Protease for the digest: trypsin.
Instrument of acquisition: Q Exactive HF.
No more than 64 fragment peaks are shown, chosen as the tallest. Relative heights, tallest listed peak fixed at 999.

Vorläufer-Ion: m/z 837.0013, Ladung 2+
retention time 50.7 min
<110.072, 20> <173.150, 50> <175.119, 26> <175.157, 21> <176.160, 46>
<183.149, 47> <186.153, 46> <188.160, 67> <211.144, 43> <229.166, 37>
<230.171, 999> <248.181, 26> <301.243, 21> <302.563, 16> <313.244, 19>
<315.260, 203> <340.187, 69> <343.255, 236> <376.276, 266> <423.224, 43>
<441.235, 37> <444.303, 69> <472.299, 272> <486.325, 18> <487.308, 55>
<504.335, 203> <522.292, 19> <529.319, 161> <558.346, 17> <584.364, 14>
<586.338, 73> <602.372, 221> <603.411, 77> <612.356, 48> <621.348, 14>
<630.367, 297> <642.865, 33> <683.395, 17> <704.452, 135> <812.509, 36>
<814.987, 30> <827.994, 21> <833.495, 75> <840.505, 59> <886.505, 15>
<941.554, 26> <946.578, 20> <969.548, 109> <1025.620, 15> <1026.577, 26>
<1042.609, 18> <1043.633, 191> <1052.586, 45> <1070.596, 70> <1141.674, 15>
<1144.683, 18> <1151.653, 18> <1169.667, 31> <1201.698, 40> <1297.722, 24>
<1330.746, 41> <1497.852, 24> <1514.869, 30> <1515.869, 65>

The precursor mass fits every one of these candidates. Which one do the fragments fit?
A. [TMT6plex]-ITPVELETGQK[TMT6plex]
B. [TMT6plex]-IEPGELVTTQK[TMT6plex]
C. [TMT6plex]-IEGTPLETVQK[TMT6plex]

C = [TMT6plex]-IEGTPLETVQK[TMT6plex]. Matches (b and y ions) = 7 for A, 8 for B and 18 for C.

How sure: 0.99
Annotated peaks:
| m/z | ion |
|---|---|
| 183.149 | int. PL-CO |
| 211.144 | int. PL |
| 230.171 | intact tag |
| 315.260 | a1+ |
| 340.187 | int. PLE |
| 343.255 | b1+ |
| 376.276 | y1+ |
| 441.235 | int. TPLE |
| 444.303 | a2+ |
| 472.299 | b2+ |
| 486.325 | y2-H2O+ |
| 487.308 | y2-NH3+ |
| 504.335 | y2+ |
| 529.319 | b3+ |
| 602.372 | a4+ |
| 612.356 | b4-H2O+ |
| 630.367 | b4+ |
| 704.452 | y4+ |
| 812.509 | a6+ |
| 827.994 | precursor-H2O++ |
| 833.495 | y5+ |
| 840.505 | b6+ |
| 941.554 | a7+ |
| 946.578 | y6+ |
| 969.548 | b7+ |
| 1025.620 | y7-H2O+ |
| 1043.633 | y7+ |
| 1052.586 | b8-H2O+ |
| 1070.596 | b8+ |
| 1141.674 | a9+ |
| 1144.683 | y8+ |
| 1151.653 | b9-H2O+ |
| 1169.667 | b9+ |
| 1201.698 | y9+ |
| 1297.722 | b10+ |
| 1330.746 | y10+ |